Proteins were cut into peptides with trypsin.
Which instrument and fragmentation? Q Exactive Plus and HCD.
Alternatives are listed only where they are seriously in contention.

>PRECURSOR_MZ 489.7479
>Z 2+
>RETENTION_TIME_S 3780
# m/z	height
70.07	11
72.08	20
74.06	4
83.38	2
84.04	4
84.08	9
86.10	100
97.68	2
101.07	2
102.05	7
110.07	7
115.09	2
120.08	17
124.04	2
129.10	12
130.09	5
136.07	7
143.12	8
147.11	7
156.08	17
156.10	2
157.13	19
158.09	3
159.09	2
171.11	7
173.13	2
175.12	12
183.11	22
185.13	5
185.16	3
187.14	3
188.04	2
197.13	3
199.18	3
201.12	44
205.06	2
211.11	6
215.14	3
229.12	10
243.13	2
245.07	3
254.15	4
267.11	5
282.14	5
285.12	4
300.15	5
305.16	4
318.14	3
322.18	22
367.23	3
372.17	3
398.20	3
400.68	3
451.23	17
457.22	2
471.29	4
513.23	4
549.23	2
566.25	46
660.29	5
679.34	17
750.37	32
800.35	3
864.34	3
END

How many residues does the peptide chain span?
Its length is 8 residues.

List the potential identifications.
* EVAIDEFR (0.99)

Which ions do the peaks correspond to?
mz,ion
72.08,imm. V
84.04,imm. E-H2O
86.10,imm. L/I
102.05,a1
120.08,imm. F
143.12,internal VA-CO
157.13,internal AI-CO
158.09,y1-NH3
171.11,internal VA
175.12,y1
185.13,internal AI
201.12,a2
211.11,b2-H2O
229.12,b2
245.07,internal DE
282.14,b3-H2O
300.15,b3
305.16,y2-NH3
322.18,y2
451.23,y3
549.23,y4-NH3
566.25,y4
679.34,y5
750.37,y6

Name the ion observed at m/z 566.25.
Peak at m/z 566.25, assigned y4: the last 4 residues (DEFR), charge 1+.

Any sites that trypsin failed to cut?
Missed sites: 0.

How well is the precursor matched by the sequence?
The calculated m/z comes out at 489.7482, for an error of -0.6 ppm.